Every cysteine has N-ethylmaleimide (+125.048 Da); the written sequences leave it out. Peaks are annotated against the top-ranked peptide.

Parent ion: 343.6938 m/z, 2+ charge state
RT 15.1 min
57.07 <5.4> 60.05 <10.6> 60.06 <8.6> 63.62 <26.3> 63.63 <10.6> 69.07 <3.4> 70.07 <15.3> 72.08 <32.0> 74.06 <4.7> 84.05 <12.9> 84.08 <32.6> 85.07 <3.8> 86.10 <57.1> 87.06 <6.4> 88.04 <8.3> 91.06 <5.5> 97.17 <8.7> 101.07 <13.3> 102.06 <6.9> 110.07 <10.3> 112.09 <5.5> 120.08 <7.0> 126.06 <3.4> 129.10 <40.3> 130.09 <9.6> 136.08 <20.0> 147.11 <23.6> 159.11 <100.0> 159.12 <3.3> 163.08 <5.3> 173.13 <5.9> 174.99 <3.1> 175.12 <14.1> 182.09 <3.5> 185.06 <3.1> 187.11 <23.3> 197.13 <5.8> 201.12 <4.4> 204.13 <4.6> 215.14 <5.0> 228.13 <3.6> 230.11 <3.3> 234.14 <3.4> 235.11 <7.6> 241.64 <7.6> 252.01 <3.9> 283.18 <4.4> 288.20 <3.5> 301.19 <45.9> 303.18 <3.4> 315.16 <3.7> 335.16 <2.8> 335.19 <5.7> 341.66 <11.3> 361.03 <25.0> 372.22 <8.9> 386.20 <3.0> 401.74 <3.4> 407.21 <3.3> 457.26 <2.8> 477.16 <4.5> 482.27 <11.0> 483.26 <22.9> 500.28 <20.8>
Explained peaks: a2 at 159.11, y3 at 301.19, y1-H2O at 129.10, K-NH3 immonium at 84.08, V immonium at 72.08, y1 at 147.11, b2 at 187.11, b5 at 483.26, y5 at 500.28, P immonium at 70.07, Q immonium at 101.07, Q-NH3 immonium at 84.05, a1 at 60.05, y1-NH3 at 130.09, y4 at 372.22, y2 at 204.13, y3-H2O at 283.18, b3 at 315.16, int VQ at 228.13, b4 at 386.20
Top hit: SVQAPGK
Estimated confidence: 99%
Modifications: none
Formula: C29H51N9O10
Intensity explained: 55%
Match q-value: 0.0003
Protein match: PDZ and LIM domain protein Zasp (Zasp52, A1ZA47)
Protein positions: 488-494
Organism: Drosophila melanogaster

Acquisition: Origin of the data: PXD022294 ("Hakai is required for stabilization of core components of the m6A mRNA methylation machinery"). Taxon: Drosophila melanogaster. Sample conditions: strain: S2R+; material: cells; genotype: control knockdown (lacZ dsRNA). Proteins were cut into peptides with trypsin. Fragmentation: HCD; instrument: Q Exactive Plus.